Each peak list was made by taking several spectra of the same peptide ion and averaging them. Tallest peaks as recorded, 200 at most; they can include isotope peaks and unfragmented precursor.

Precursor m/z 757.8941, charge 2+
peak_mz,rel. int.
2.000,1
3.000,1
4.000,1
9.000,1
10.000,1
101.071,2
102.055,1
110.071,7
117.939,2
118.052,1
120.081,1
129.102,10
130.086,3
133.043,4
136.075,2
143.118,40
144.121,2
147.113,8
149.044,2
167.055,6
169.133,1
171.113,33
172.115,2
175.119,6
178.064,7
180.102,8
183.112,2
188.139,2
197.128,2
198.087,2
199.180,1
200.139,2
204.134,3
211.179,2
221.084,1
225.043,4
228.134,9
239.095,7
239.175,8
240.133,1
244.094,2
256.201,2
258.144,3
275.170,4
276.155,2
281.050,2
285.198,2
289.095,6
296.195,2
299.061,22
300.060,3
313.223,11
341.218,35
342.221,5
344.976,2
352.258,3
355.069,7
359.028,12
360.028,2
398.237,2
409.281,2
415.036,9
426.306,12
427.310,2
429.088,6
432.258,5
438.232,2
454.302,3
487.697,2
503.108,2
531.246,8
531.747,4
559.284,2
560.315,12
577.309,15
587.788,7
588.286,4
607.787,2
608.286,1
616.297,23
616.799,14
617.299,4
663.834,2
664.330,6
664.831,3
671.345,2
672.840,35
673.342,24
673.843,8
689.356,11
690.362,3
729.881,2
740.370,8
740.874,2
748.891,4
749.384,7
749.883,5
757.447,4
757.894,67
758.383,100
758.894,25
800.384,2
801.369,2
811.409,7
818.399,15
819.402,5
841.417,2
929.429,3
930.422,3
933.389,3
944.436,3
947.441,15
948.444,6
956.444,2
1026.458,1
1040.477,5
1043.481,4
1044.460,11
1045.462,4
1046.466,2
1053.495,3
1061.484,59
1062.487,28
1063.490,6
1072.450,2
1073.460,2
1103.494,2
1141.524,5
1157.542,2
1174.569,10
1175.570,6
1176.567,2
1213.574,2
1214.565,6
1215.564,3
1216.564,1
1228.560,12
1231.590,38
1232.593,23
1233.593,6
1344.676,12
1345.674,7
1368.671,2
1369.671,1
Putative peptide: GILGINEEEQREK - 0.99
Mods: none; Chemical formula: C63H107N19O24; Monoisotopic mass: 1513.7736 Da; Matched intensity: 78%; Backbone bonds with an ion: 11 of 12; Source protein: Aspartate--tRNA ligase (aspS, P21889); Residues: 501-513; Organism: Escherichia coli; Order not fixed by the main ion series: G1-I2
Peaks accounted for: p^2 13C (758.383), p^2 (757.894), y(8) (1061.484), a(2) (143.118), y(10) (1231.590), y(11)^2 (672.840), b(4) (341.218), b(2) (171.113), y(8) 13C (1062.487), p^2 13C2 (758.894), y(11)^2 13C (673.342), y(10) 13C (1232.593), y(10)^2 (616.297), y(7) (947.441), y(6) (818.399), y(10)^2 13C (616.799), a(5) (426.306), y(4) (560.315), y(11) (1344.676), y(5) (689.356), y(8)-NH3 (1044.460), a(4) (313.223), y(9) (1174.569), y(1)-H2O (129.102), int IN (228.134), y(8)^2 (531.246), y(11)^2 13C2 (673.843), y(1) (147.113), y(11) 13C (1345.674), y(9)^2 (587.788), p-NH3^2 (749.384), y(7) 13C (948.444), y(11)-NH3^2 (664.330), y(9) 13C (1175.570), y(10) 13C2 (1233.593), y(10)-NH3 (1214.565), y(8) 13C2 (1063.490), p-NH3^2 13C (749.883), y(3) (432.258), b(4) 13C (342.221), y(6) 13C (819.402), p-H2O^2 (748.891), y(8)-NH3 13C (1045.462), y(8)^2 13C (531.747), y(8)-H2O (1043.481), y(10)^2 13C2 (617.299), y(9)^2 13C (588.286), y(1)-NH3 (130.086), y(11)-NH3^2 13C (664.831), y(5) 13C (690.362), b(5) (454.302), y(7)-H2O (929.429), y(10)-NH3 13C (1215.564), y(2)-H2O (258.144), y(7)-H2O 13C (930.422), int NE (244.094), y(11)-H2O^2 (663.834), y(2) (276.155), a(3) (256.201), b(2) 13C (172.115), a(5) 13C (427.310), y(10)-NH3^2 (607.787), y(10)-H2O (1213.574), y(6)-H2O (800.384), int LGIN (398.237), a(2) 13C (144.121), b(12) (1368.671), y(5)-H2O (671.345), y(6)-NH3 (801.369), imm Q (101.071), int IN-CO (200.139), y(9) 13C2 (1176.567), y(8)-NH3 13C2 (1046.466), y(9)-NH3 (1157.542), y(10)-NH3 13C2 (1216.564), b(12) 13C (1369.671), y(10)-NH3^2 13C (608.286), imm E (102.055)

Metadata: Biological source: Escherichia coli. Precursors were fragmented using HCD.